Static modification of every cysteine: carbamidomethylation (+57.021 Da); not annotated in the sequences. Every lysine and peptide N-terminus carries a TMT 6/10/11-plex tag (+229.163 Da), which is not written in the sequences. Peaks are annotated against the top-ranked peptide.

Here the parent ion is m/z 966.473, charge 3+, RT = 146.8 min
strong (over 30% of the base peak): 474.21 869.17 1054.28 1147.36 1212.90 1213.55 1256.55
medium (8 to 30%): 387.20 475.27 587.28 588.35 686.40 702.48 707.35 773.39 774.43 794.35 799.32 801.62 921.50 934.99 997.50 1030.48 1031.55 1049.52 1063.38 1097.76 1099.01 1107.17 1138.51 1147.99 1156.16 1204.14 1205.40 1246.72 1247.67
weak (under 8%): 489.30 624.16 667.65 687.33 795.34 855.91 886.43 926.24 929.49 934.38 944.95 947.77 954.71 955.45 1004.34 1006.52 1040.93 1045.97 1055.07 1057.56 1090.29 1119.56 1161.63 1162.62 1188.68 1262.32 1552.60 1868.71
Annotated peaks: 387.20 y3 +PDR; 474.21 y4 +S; 587.28 y5 +L; 686.40 y6 +V; 773.39 y7 +S; 886.43 y8 +L; 1030.48 y10 +GS; 1161.63 y11 +M; 707.35 b4; 794.35 b5 +S; 1246.72 b9; 869.17 b14^2; 934.38 b15^2 +M; 1006.52 b17^2 +GS; 1063.38 b18^2 +L; 1156.16 b20^2 +SV; 1212.90 b21^2 +L; 1256.55 b22^2 +S; 955.45 y9-18; 997.50 b17-18^2; 1054.28 b18-18^2; 1097.76 b19-18^2; 1147.36 b20-18^2; 475.27 y4 isotope; 588.35 y5 isotope; 687.33 y6 isotope; 774.43 y7 isotope; 795.34 b5 isotope; 1162.62 y11 isotope
Rank 1: M[Oxidation]TTQSPLNQSSMNAMGSLSVLSPDR
Reliability: near certain
Next best: none in contention
Backbone bonds with an ion: 11 of 24
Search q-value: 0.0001
Species: Homo sapiens

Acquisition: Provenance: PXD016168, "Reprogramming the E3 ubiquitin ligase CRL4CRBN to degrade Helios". The sample was prepared from Homo sapiens. The protease here was trypsin. The instrument in this experiment was Orbitrap Fusion Lumos; ions were fragmented by CID. Fragment masses are of low resolution, good to about 0.5 m/z.